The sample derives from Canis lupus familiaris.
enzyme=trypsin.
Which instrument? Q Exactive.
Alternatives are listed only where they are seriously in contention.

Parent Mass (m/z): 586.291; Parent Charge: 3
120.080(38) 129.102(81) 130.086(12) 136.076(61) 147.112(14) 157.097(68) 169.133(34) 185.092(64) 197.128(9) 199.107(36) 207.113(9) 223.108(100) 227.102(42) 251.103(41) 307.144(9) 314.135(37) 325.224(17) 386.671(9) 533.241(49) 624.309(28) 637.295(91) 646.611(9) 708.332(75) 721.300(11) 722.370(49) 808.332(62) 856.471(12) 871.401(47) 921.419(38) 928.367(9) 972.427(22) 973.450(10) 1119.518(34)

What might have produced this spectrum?
SPEPVKFTYAGC(+57.02)SSVK - 99%

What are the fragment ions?
120.08 [imm(F)]; 129.10 [y1-H2O]; 130.09 [y1-NH3]; 136.08 [imm(Y)]; 147.11 [y1]; 157.10 [a2]; 169.13 [int. PV-CO]; 185.09 [b2]; 197.13 [int. PV]; 199.11 [int. PE-CO]; 227.10 [int. PE]; 314.14 [b3]; 325.22 [int. PVK]; 624.31 [y11^2]; 637.30 [y6]; 708.33 [y7]; 722.37 [y13^2]; 871.40 [y8]; 972.43 [y9]; 1119.52 [y10]

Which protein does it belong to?
CCN family member 1 (CCN1, A0A8C0NHR9), residues 324 to 339.